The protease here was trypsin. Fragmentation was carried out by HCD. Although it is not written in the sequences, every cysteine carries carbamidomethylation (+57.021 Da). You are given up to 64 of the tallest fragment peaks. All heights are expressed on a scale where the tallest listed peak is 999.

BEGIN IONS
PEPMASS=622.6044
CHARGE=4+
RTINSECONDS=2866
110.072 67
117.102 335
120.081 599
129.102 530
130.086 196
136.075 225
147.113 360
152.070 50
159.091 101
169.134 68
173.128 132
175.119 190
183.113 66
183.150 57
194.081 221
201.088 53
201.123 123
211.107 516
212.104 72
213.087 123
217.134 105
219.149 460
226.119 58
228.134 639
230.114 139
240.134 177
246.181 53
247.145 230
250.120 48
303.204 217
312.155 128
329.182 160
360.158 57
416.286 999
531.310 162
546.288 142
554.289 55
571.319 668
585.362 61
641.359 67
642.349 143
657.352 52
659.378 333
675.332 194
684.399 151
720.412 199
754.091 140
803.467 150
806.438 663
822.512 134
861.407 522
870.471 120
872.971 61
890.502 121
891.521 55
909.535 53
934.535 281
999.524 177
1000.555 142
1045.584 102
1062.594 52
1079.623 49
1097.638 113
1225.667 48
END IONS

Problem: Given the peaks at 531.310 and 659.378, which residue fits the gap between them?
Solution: Subtraction gives 128.068, which matches the residue mass of glutamine (Q) (128.059).

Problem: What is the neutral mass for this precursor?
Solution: Take the m/z, subtract 1.00728, multiply what remains by 4, and you get 2486.388 Da.

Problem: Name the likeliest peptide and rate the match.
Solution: VQTPLLRATVASSTQKFQDLGVK (99%)

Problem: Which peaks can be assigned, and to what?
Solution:
y1: 147.113
y2: 246.181
y3: 303.204
y4: 416.286
y5: 531.310
y6: 659.378
y7: 806.438
y8: 934.535
y9: 1062.594
y20+++: 720.412
y21+++: 754.091
b2: 228.134
b3: 329.182
y1-H2O: 129.102
y1-NH3: 130.086
y6-H2O: 641.359
y6-NH3: 642.349
b2-NH3: 211.107
b3-NH3: 312.155
internal TV-CO: 173.128
internal TV-H2O: 183.113
internal TV: 201.123
internal QT-H2O: 212.104
internal QT: 230.114
Imm-F: 120.081

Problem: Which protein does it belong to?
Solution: Septin-9 (SEPTIN9, Q9UHD8), residues 47 to 69.

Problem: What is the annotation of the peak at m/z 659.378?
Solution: That's y6 at m/z 659.378, in other words the last 6 residues (QDLGVK), charge 1+.